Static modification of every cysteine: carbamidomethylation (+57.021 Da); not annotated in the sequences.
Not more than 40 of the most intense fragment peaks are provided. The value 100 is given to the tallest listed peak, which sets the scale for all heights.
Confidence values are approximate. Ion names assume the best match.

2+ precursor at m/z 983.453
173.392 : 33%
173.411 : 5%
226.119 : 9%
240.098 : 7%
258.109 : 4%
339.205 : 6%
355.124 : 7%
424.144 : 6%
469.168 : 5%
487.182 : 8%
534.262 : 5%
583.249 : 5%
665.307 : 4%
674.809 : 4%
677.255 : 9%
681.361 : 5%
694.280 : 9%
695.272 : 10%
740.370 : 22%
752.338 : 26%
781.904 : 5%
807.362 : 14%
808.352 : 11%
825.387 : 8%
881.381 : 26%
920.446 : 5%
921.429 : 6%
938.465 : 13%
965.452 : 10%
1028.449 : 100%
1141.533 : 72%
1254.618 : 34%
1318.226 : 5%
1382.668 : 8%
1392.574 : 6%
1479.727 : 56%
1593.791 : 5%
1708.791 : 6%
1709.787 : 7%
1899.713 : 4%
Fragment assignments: y5 = 534.262, y6 +M = 665.307, y7 +S = 752.338, y8 +E = 881.381, y9 +F = 1028.449, y10 +I = 1141.533, y11 +L = 1254.618, y12 +Q = 1382.668, y13 +P = 1479.727, y13^2+ = 740.370, y14 +N = 1593.791, y15 +D = 1708.791, b2 +EQ = 258.109, b4 +DN = 487.182, b7 +PQL = 825.387, b8 +I = 938.465, b2-H2O = 240.098, b3-H2O = 355.124, b4-H2O = 469.168, b6-H2O = 694.280, b6-NH3 = 695.272, b7-H2O = 807.362, b7-NH3 = 808.352, b8-H2O = 920.446, b8-NH3 = 921.429, int. PQ = 226.119, int. PQL = 339.205, y15 isotope = 1709.787
What it could be:
1) EQDNPQLIFESMNSTGR: very high, 99%
Modified residues: none | Molecular formula: C81H128N24O31S | Intensity explained: 83% | Bonds covered: 11 of 16 | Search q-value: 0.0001 | Protein: DUF262 domain-containing protein (FEAC_28740, A0A0D8FQI6) | Position in protein: 193-209 | Precursor neutral mass: 1964.891 Da

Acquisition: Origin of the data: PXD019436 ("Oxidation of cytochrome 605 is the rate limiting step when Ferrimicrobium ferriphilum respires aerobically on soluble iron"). The biological material was derived from Ferrimicrobium acidiphilum DSM 19497. Sample conditions: run type: fraction series; strain: DSM 19497; material: cells; fraction: basic reverse phase fraction 08. Proteolysis was carried out with trypsin. Acquired on Orbitrap Fusion with HCD.